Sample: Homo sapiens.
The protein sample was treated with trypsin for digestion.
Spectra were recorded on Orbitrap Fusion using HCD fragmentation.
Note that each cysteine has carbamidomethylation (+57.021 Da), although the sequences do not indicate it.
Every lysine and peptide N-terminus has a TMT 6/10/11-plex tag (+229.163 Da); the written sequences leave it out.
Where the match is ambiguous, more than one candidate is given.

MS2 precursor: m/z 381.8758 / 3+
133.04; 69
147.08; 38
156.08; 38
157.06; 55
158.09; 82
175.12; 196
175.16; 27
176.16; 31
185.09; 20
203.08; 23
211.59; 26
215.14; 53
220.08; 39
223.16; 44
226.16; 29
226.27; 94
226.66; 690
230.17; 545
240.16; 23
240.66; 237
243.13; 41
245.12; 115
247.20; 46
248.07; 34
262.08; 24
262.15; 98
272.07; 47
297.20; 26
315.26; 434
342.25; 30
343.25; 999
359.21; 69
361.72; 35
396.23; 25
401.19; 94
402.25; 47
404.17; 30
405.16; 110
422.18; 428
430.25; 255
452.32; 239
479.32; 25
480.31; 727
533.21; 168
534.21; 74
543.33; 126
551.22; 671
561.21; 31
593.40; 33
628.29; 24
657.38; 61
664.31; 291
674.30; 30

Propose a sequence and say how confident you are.
LHLECSR
Conf.: firm, 99%

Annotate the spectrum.
133.04	C(cam) immonium
158.09	y1-NH3
175.12	y1
203.08	y3-NH3²⁺
211.59	y3²⁺
215.14	int. LE-CO
220.08	int. CS-CO
230.17	whole tag
240.66	b2²⁺
243.13	int. LE
245.12	y2-NH3
248.07	int. CS
262.15	y2
297.20	b3²⁺
315.26	a1
343.25	b1
361.72	b4²⁺
401.19	y6²⁺
404.17	y3-H2O
405.16	y3-NH3
422.18	y3
452.32	a2
480.31	b2
533.21	y4-H2O
551.22	y4
593.40	b3
664.31	y5

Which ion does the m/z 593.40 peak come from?
The peak at m/z 593.40 belongs to b3, i.e. the first 3 residues (LHL), charge 1+.